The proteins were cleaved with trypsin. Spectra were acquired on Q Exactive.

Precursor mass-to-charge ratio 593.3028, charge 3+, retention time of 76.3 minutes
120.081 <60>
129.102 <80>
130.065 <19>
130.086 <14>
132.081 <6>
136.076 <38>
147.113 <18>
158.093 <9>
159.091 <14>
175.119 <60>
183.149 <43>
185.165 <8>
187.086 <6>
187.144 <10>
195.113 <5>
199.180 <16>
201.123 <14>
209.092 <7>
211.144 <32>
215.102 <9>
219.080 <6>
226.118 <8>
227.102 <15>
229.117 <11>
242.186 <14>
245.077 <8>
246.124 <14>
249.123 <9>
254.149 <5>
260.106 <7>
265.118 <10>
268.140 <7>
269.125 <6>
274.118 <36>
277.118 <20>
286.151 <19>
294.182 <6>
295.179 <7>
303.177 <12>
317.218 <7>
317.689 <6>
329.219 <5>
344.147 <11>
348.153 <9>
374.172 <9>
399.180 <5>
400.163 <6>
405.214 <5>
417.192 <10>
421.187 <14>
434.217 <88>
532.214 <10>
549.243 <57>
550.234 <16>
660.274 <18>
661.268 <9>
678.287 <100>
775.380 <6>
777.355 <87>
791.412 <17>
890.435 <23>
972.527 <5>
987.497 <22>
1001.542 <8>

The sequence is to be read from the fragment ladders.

The precursor is at m/z 593.3028, its charge is 3+, and its neutral mass is 1776.887 Da.

y-ion series, C-terminus onward, starting at 19.018 (water plus a proton):
y1 175.119: +156.101 = R
y2 303.177: +128.058 = Q
y3 434.217: +131.040 = M
y4 549.243: +115.026 = D
y5 678.287: +129.044 = E
y6 777.355: +99.068 = V
y7 890.435: +113.080 = L/I
y8 987.497: +97.062 = P
MH+ minus the last y ion: 790.40 = a stretch that the mass alone does not identify

Take a proton (1.007) as the start and read the b series from the N-terminus:
b2 242.186: +241.179 = a gap (could be K + L/I, in either order)
b3 329.219: +87.033 = S
b? 791.412: +462.193 = a stretch that the mass alone does not identify
b? 1001.542: +210.130 = a gap (could be L/I + P, in either order)

So far the sequence reads <gap 241.179>S<gap 462.193>PLVEDMQR, with masses in place of the unread parts. I and L are not distinguished.

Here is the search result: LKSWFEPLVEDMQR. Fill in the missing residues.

241.179 Da is LK, whose residues add up to 241.179.
462.193 Da is WFE, whose residues add up to 462.190.
Peptide mass: 1776.887 Da (calculated).

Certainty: high
Annotated peaks:
- 175.119: y1
- 303.177: y2
- 434.217: y3
- 549.243: y4
- 678.287: y5
- 777.355: y6
- 890.435: y7
- 987.497: y8
- 242.186: b2
- 329.219: b3
- 791.412: b6
- 1001.542: b8
- 158.093: y1-NH3
- 286.151: y2-NH3
- 417.192: y3-NH3
- 532.214: y4-NH3
- 660.274: y5-H2O
- 183.149: PL-CO internal
- 201.123: VE-CO internal
- 209.092: EP-H2O internal
- 211.144: PL internal
- 227.102: EP internal
- 229.117: VE internal
- 245.077: ED internal
- 246.124: SW-CO internal
- 249.123: FE-CO internal
- 260.106: MQ internal
- 274.118: SW internal
- 277.118: FE internal
- 344.147: VED internal
- 374.172: FEP internal
- 421.187: SWF internal
- 120.081: Imm-F
- 159.091: Imm-W